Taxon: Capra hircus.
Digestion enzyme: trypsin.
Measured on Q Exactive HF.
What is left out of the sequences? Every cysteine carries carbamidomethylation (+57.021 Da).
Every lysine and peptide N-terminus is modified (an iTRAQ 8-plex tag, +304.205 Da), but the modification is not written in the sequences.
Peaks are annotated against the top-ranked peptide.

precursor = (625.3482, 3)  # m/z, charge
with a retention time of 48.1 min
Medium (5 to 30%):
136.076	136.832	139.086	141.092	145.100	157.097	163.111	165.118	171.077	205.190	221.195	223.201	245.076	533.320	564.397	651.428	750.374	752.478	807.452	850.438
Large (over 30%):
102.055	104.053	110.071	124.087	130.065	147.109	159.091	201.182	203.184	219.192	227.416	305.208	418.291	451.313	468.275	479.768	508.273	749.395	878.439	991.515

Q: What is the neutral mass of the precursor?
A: 1873.023 Da [(m/z − 1.00728) × 3].

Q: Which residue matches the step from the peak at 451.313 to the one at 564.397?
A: The difference is 113.084, which corresponds to leucine or isoleucine (L/I), residue mass 113.084.

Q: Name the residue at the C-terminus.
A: The residue is lysine (K).

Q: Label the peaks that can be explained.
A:
* 102.06 = E immonium
* 104.05 = M immonium
* 305.21 = whole tag
* 418.29 = b1
* 451.31 = y1
* 533.32 = b2
* 564.40 = y2
* 651.43 = y3
* 749.40 = b4
* 752.48 = y4
* 850.44 = a5
* 878.44 = b5
* 991.52 = b6

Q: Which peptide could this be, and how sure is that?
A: IN[Deamidated]TDEIMTSLK, near certain

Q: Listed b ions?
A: b1, b2, b4, b5 and b6.